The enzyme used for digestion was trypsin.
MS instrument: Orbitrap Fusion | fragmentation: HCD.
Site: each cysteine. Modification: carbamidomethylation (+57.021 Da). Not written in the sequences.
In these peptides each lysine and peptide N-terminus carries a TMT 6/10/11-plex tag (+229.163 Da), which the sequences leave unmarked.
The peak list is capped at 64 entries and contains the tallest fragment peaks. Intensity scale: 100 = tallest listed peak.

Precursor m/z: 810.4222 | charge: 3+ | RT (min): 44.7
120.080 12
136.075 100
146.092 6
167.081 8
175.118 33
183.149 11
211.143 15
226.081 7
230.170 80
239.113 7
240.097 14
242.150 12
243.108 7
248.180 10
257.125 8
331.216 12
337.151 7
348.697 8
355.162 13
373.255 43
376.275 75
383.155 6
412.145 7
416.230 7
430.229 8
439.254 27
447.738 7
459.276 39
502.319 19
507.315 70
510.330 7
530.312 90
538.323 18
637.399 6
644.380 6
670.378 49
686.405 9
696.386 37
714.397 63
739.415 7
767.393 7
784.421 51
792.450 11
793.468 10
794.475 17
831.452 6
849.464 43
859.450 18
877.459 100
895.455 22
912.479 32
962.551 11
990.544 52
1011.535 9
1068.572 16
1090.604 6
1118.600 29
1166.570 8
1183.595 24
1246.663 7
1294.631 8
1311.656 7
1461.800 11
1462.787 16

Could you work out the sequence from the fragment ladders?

The uncharged mass of the precursor at m/z 810.4222 (3+) is 2428.245 Da.

y series, read from the C-terminus, beginning at water plus a proton (19.018):
y1 376.275: +357.257 = K(+229.16)
y2 507.315: +131.040 = M
y3 670.378: +163.063 = Y
y4 784.421: +114.043 = N
y5 912.479: +128.058 = Q
y? 1068.572: +156.093 = perhaps R, or G + V (order unknown)
y? 1183.595: +115.023 = a mass that would fit D
y? 1311.656: +128.061 = Q
Intact peptide (MH+) less the final y ion: 1117.60 = a gap (residues unknown)

Reading from the N-terminal end, the b series starts at a proton (1.007):
b1 331.216: +330.209 = T with the terminal +229.16
b2 459.276: +128.060 = Q
b3 530.312: +71.036 = A
b5 714.397: +184.085 = perhaps P + S (order unknown)
b6 877.459: +163.062 = Y
b7 990.544: +113.085 = L/I
b8 1118.600: +128.056 = Q
b9 1246.663: +128.063 = Q

Result: TQA(184.085 Da)YLQQ(115.023 Da)(156.093 Da)QNYMK, incomplete where a mass is shown. Read L as L or I.

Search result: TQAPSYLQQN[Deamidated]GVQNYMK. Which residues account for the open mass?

184.085 Da is PS, whose residues add up to 184.085.
115.023 Da is N[Deamidated], whose residues add up to 115.027.
156.093 Da is GV, whose residues add up to 156.090.
The whole peptide comes to 2428.246 Da, against 2428.245 measured.

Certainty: 0.99
What each peak is: 136.075 imm. Y; 230.170 whole tag; 242.150 internal LQ; 243.108 internal QN; 257.125 internal QQ; 331.216 b1; 376.275 y1; 459.276 b2; 502.319 a3; 507.315 y2; 530.312 b3; 670.378 y3; 686.405 a5; 696.386 b5-H2O; 714.397 b5; 767.393 y4-NH3; 784.421 y4; 849.464 a6; 859.450 b6-H2O; 877.459 b6; 895.455 y5-NH3; 912.479 y5; 962.551 a7; 990.544 b7; 1068.572 y7; 1090.604 a8; 1118.600 b8; 1166.570 y8-NH3; 1183.595 y8; 1246.663 b9; 1294.631 y9-NH3; 1311.656 y9